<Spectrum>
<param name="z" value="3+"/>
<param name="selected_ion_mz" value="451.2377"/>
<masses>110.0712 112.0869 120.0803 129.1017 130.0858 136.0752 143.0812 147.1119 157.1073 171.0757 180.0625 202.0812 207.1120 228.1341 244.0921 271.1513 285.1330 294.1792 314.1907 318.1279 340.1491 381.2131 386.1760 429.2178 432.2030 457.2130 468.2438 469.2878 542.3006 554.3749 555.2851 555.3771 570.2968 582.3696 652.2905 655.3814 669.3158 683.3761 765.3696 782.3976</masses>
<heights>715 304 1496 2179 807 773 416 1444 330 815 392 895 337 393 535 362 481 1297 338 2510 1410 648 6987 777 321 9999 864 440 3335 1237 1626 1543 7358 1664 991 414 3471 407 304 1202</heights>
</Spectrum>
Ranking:
1) RNDAIINSSSFK	very strong, 99%
PTMs: none
Chemical formula: C57H94N18O20
Precursor error: +1.5 ppm
Intensity explained: 74%
Backbone bonds with an ion: 9 of 11
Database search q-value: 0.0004
Protein match: Bifunctional phosphoribosylaminoimidazolecarboxamide formyltransferase/IMP cyclohydrolase (DASC09_018750, A0AAV5QJJ6)
Residues: 386-397
Stretches of unproven order: R1-N2, N7-S8
Assignments: 457.21 [b4], 570.30 [b5], 386.18 [b3], 669.32 [y6], 542.30 [a5], 129.10 [y1-H2O], 120.08 [imm(F)], 147.11 [y1], 294.18 [y2], 782.40 [y7], 652.29 [y6-NH3], 202.08 [int(NS)], 468.24 [y4], 130.09 [y1-NH3], 429.22 [a4], 381.21 [y3], 655.38 [a6], 683.38 [b6], 228.13 [int(IN)], 271.15 [b2], 765.37 [y7-NH3], 112.09 [imm(R-NH3)]

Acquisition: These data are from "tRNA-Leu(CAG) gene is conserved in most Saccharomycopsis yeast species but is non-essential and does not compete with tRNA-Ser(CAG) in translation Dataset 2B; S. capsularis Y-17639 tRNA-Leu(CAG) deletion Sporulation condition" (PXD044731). Organism of origin: Saccharomycopsis capsularis. The protease here was trypsin. Measurements were performed with Q Exactive as the instrument. Multiply charged fragments may be listed at their singly charged m/z, since the data were charge-deconvoluted.